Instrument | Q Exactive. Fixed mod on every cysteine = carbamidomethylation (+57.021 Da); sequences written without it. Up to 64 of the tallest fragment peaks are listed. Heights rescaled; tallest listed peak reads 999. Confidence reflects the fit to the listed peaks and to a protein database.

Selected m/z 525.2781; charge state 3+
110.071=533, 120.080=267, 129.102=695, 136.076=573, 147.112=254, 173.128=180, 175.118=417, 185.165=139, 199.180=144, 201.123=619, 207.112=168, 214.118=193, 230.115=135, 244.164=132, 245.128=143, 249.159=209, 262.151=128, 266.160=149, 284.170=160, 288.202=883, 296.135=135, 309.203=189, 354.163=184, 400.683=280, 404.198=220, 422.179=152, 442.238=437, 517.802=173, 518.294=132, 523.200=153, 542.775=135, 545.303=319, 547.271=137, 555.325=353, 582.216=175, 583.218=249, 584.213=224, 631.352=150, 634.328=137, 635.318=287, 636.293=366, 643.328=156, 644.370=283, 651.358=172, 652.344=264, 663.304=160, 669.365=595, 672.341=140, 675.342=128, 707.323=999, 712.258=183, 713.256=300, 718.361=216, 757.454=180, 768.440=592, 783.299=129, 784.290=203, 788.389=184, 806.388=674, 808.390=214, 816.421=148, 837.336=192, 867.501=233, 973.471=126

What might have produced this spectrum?
KM(+15.99)CSLAVVNLGTHK
Assignment confidence: 0.99

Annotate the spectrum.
[(110.07, "H immonium"), (129.10, "y1-H2O"), (147.11, "y1"), (266.16, "y2-H2O"), (284.17, "y2"), (296.14, "internal GTH"), (354.16, "b6²⁺"), (442.24, "y4"), (517.80, "y10-NH3²⁺"), (523.20, "b4"), (555.33, "y5"), (636.29, "b5"), (643.33, "b6-CH4SO"), (651.36, "y6-H2O"), (652.34, "y6-NH3"), (669.37, "y6"), (707.32, "b6"), (768.44, "y7"), (788.39, "b7-H2O"), (806.39, "b7"), (867.50, "y8")]

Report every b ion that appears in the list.
b4, b5, b6 and b7.

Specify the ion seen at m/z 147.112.
The m/z 147.112 peak is y1, meaning the last residue (K), charge 1+.

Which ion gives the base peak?
Peak at m/z 707.323, assigned b6: the first 6 residues (KMCSLA), charge 1+.

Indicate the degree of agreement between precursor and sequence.
The calculated m/z equals 525.2778; accordingly, the error equals +0.5 ppm.